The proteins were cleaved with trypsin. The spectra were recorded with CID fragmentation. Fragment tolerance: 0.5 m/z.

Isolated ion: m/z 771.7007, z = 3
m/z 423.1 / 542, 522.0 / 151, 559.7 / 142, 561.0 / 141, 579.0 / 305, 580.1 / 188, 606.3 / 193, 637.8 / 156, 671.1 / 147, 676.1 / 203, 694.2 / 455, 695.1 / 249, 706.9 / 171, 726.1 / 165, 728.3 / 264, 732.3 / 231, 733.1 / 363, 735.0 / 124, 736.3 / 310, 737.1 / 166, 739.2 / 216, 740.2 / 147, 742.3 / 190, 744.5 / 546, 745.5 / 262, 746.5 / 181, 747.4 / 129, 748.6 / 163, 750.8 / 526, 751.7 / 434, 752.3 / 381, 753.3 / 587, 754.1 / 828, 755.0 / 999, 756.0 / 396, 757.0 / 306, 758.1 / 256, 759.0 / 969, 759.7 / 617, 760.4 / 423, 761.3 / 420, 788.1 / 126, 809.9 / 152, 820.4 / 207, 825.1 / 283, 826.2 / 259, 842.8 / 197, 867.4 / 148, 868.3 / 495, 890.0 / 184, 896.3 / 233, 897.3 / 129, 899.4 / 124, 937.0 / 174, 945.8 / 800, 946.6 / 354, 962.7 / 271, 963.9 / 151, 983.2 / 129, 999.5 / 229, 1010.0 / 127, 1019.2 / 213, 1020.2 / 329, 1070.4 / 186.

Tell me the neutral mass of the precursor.
It is 2312.080 Da, since (m/z − 1.00728) × 3 gives that value.

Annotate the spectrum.
579.0	y5+
694.2	y6+ +D
750.8	y13++
868.3	b15++
896.3	b16++ +G
1019.2	b18++ +VF
423.1	y3+ or b4+
945.8	y16++ or b17++
695.1	y6+ iso1

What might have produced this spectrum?
LDGHEYVAVIDEFMDGVFTR - very strong

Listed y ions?
y5, y6 and y13.

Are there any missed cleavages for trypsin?
Zero.

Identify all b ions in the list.
b15, b16 and b18.

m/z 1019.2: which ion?
The annotation at m/z 1019.2 is b18++, which stands for the first 18 residues (LDGHEYVAVIDEFMDGVF), charge 2+.